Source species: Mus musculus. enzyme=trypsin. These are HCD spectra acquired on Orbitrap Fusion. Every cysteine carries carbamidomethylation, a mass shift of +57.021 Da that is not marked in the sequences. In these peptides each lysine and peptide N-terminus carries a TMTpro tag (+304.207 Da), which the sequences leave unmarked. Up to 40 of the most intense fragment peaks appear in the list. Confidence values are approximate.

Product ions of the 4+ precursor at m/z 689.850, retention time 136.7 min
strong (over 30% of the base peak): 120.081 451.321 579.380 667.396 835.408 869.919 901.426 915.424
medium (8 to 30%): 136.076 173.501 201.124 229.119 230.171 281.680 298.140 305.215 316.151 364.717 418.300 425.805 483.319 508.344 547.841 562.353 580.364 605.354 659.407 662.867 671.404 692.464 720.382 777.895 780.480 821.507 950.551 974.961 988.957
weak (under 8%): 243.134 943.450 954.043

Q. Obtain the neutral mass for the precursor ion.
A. 2755.371 Da [(m/z − 1.00728) × 4].

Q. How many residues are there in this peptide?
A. The peptide has 15 residues.

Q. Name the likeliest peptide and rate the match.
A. LKDEDDDDDCFISEK (0.99)

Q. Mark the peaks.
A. y1 (451.321), y3 (667.396), F immonium (120.081), b9(2+) (835.408), b10(2+) (915.424), y2 (580.364), b6(2+) (662.867), b2(2+) (425.805), b3(2+) (483.319), internal IS (201.124), b7(2+) (720.382), y2-18 (562.353), b8(2+) (777.895), b4(2+) (547.841), b5(2+) (605.354), intact tag (305.215), y4 (780.480), b11(2+) (988.957), y2-18(2+) (281.680), b1 (418.300)